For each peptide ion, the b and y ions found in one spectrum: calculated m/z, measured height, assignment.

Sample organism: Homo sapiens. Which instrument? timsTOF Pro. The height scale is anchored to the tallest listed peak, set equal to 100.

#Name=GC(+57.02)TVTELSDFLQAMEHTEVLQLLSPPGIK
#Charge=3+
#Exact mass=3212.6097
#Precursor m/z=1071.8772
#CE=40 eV
mass/charge, Intensity (%), Ion
319.11, 79, b3
511.32, 48, y5
598.36, 76, y6
648.27, 54, b6
711.44, 45, y7
761.35, 38, b7
952.58, 42, y9
1227.14, 66, y22++
1308.64, 41, b23++
1398.73, 57, y25++
1448.26, 100, y26++
1449.21, 37, b26++

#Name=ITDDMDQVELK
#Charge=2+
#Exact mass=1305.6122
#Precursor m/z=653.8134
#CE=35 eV
mass/charge, Intensity (%), Ion
445.19, 77, b4
488.31, 100, y4
691.26, 97, b6
731.39, 76, y6
862.43, 78, y7
1092.49, 91, y9
1193.54, 60, y10

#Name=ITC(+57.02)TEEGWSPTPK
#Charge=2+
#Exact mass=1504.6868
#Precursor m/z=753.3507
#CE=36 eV
mass/charge, Intensity (%), Ion
375.17, 65, b3
442.27, 68, y4
529.30, 59, y5
772.40, 43, y7
901.44, 100, y8
1030.48, 39, y9
1064.44, 38, b9
1131.53, 24, y10
1262.54, 14, b11
1291.56, 12, y11

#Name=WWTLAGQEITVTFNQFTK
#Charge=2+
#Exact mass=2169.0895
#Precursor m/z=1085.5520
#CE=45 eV
mass/charge, Intensity (%), Ion
373.17, 100, b2
474.21, 74, b3
658.33, 58, b5
784.40, 33, y6
885.45, 78, y7
1085.54, 53, b9
1085.56, 17, y9
1198.65, 37, y10
1327.69, 21, y11
1386.71, 24, b12
1512.77, 54, y13

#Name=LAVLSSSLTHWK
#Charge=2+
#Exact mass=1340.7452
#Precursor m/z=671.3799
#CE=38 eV
mass/charge, Intensity (%), Ion
185.13, 73, b2
284.20, 53, b3
333.19, 42, y2
397.28, 30, b4
470.25, 15, y3
484.31, 34, b5
571.30, 27, y4
684.38, 27, y5
771.41, 61, y6
771.46, 58, b8
858.45, 46, y7
945.48, 75, y8
1058.56, 100, y9
1157.63, 18, y10
1228.67, 16, y11

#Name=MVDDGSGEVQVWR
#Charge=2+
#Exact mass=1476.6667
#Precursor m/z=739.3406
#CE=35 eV
mass/charge, Intensity (%), Ion
231.12, 19, b2
346.14, 34, b3
361.20, 18, y2
460.27, 25, y3
461.17, 7, b4
518.19, 13, b5
588.33, 51, y4
605.22, 23, b6
662.24, 11, b7
687.39, 80, y5
791.29, 29, b8
816.44, 20, y6
873.46, 90, y7
890.36, 26, b9
960.49, 40, y8
1017.51, 55, y9
1018.41, 17, b10
1117.48, 11, b11
1132.54, 50, y10
1247.57, 100, y11
1303.56, 15, b12
1346.63, 10, y12

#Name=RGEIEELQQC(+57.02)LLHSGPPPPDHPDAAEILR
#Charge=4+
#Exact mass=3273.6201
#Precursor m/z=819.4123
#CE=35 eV
mass/charge, Intensity (%), Ion
288.20, 70, y2
442.75, 97, y8++
478.25, 36, b8++
511.27, 56, y9++
585.30, 37, b5
622.29, 34, b10++
672.40, 30, y6
714.34, 30, b6
714.37, 49, y13++
787.43, 23, y7
791.40, 100, y15++
827.43, 36, b7
834.92, 47, y16++
847.42, 26, b14++
875.93, 61, b15++
884.48, 79, y8
903.45, 56, y17++
924.46, 59, b16++
955.48, 39, b8
959.99, 33, y18++
972.98, 32, b17++
1021.54, 16, y9
1127.55, 33, b20++
1136.57, 44, y10
1196.08, 49, b21++
1224.61, 36, y22++
1233.62, 24, y11
1427.73, 16, y13
1606.80, 28, b13

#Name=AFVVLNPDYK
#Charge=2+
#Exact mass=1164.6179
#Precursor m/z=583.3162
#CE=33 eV
mass/charge, Intensity (%), Ion
219.11, 98, b2
310.18, 100, y2
318.18, 52, b3
425.20, 56, y3
522.26, 42, y4
636.30, 51, y5
749.38, 54, y6
848.45, 69, y7
947.52, 97, y8

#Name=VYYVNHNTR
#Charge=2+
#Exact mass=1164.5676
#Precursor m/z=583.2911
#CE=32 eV
mass/charge, Intensity (%), Ion
263.14, 56, b2
527.27, 82, y4
641.31, 63, y5
740.38, 100, y6
903.44, 49, y7
1066.51, 18, y8

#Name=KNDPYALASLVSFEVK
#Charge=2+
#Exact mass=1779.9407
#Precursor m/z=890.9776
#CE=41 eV
mass/charge, Intensity (%), Ion
246.18, 55, y2
358.17, 58, b3
609.32, 44, y5
618.29, 66, b5
689.33, 43, b6
802.41, 100, b7
821.48, 42, y7
873.45, 38, b8
908.51, 35, y8
960.48, 50, b9
979.55, 27, y9
1092.63, 58, y10
1163.67, 30, y11
1326.73, 27, y12
1423.78, 60, y13

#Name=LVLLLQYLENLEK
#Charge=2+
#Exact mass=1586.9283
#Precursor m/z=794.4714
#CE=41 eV
mass/charge, Intensity (%), Ion
276.16, 80, y2
326.24, 73, b3
503.28, 79, y4
552.41, 34, b5
632.32, 91, y5
745.41, 48, y6
843.53, 100, b7
908.47, 50, y7
1036.53, 90, y8
1149.61, 61, y9
1262.70, 54, y10
1375.78, 45, y11

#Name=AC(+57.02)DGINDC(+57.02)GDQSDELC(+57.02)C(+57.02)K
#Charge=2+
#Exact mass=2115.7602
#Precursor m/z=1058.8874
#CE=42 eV
mass/charge, Intensity (%), Ion
307.14, 40, y2
404.12, 37, b4
467.17, 57, y3
517.21, 57, b5
580.26, 54, y4
631.25, 43, b6
709.30, 32, y5
746.28, 43, b7
824.33, 100, y6
911.36, 68, y7
1039.42, 39, y8
1078.36, 48, b10
1154.45, 25, y9
1206.42, 31, b11
1211.47, 31, y10
1371.50, 50, y11
1486.52, 56, y12

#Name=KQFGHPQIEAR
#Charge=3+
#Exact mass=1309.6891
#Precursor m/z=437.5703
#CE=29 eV
mass/charge, Intensity (%), Ion
357.20, 100, y6++
488.28, 67, y4
598.31, 50, b5
616.34, 60, y5
713.39, 66, y6
907.47, 33, y8

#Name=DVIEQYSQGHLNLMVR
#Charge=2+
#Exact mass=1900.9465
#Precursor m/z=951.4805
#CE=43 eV
mass/charge, Intensity (%), Ion
518.31, 100, y4
585.29, 80, b5
632.35, 95, y5
882.50, 47, y7
939.52, 84, y8
1067.58, 47, y9
1154.61, 73, y10
1157.52, 28, b10
1270.61, 60, b11
1317.67, 17, y11